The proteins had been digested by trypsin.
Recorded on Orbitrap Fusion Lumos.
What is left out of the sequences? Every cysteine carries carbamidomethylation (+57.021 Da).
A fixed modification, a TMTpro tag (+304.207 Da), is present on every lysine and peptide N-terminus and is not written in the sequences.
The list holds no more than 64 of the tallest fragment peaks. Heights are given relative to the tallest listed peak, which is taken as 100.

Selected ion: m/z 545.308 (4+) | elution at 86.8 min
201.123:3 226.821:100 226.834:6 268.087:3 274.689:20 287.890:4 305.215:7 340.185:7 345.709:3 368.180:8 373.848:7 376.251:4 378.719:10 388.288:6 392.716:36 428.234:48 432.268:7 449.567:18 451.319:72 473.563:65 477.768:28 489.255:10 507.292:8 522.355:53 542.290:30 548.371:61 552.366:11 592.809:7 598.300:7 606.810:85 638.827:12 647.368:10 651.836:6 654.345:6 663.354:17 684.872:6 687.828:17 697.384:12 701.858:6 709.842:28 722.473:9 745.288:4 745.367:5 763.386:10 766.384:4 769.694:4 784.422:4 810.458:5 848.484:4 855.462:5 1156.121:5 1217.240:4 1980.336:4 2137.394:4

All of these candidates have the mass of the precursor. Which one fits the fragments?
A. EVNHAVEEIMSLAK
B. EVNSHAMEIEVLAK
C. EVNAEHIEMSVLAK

A
Match counts for b and y ions: 12 for A, 3 for B and 3 for C.

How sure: high
Peak assignments: 451.32 is y1+; 522.36 is y2+; 722.47 is y4+; 647.37 is b3+; 784.42 is b4+; 392.72 is b4++; 855.46 is b5+; 428.23 is b5++; 477.77 is b6++; 542.29 is b7++; 606.81 is b8++; 663.35 is b9++; 598.30 is b8-NH3++; 654.35 is b9-H2O++; 763.39 is b11-H2O++; 201.12 is internal-SL; 305.22 is whole tag